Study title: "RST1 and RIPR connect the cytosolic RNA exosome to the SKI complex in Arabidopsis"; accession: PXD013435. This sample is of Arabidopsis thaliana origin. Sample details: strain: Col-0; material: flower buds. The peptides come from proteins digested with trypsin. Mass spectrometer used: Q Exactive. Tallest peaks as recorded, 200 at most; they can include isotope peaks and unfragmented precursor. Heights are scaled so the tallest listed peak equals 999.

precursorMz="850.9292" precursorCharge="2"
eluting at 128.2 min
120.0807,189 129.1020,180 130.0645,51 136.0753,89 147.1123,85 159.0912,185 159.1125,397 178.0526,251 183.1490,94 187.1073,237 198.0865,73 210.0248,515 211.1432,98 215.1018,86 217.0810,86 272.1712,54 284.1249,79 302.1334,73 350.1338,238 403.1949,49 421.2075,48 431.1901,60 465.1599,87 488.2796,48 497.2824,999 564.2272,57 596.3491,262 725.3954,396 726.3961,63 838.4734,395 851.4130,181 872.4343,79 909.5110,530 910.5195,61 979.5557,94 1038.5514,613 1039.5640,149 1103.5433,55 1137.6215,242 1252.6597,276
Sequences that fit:
1. VDSFDVEALEVPGAPR	0.99
Elemental formula: C75H117N19O26 | Error: +1.3 ppm | Explained intensity: 62% | Bond coverage: 10 of 15 | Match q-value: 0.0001 | Neutral mass: 1699.844 Da
Peaks accounted for: 120.0807 -> F immonium | 187.1073 -> a2 | 215.1018 -> b2 | 272.1712 -> y2 | 284.1249 -> b3-H2O | 302.1334 -> b3 | 350.1338 -> internal DSF | 431.1901 -> b4-H2O | 465.1599 -> internal DSFD | 497.2824 -> y5 | 564.2272 -> b5 | 596.3491 -> y6 | 725.3954 -> y7 | 726.3961 -> y7+i | 838.4734 -> y8 | 909.5110 -> y9 | 910.5195 -> y9+i | 1038.5514 -> y10 | 1039.5640 -> y10+i | 1137.6215 -> y11